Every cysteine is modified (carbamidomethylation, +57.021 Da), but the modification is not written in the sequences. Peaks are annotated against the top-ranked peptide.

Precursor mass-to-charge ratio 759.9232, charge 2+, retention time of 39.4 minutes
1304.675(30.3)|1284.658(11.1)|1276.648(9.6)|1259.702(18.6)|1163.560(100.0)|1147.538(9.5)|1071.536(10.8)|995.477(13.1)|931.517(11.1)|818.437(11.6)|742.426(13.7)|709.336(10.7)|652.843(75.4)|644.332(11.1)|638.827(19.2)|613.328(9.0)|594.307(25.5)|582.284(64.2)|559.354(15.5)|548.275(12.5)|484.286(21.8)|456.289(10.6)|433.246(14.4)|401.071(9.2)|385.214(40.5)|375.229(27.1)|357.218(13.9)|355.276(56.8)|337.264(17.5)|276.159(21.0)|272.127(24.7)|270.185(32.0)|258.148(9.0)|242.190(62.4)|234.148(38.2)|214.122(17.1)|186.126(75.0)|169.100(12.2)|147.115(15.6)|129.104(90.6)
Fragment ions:
ion	m/z
y1	147.115
y2	276.159
y8	818.437
y9	931.517
y13	1259.702
y1-H2O	129.104
y2-H2O	258.148
Interpretation: MKGATVIGLTSSPEK
Confidence: 90%
Alternatives: none in contention
Monoisotopic mass: 1517.8123 Da
Precursor mass error: +12.8 ppm
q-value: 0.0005
Protein: Quinone oxidoreductase (BTBSAS_160049, A0A1D2L2M9)
Residues: 163-177
Species: Brochothrix thermosphacta
Neutral mass: 1517.832 Da
Order not shown by the fragments: M1-K2, G3-V6, G8-P13

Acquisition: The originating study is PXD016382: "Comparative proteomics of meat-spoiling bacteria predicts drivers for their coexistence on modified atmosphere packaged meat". Sample details: material: bacterial cells; medium: meat simulation medium; time: exponential growth phase. Digestion of the proteins employed trypsin. These are HCD spectra acquired on Q Exactive HF-X.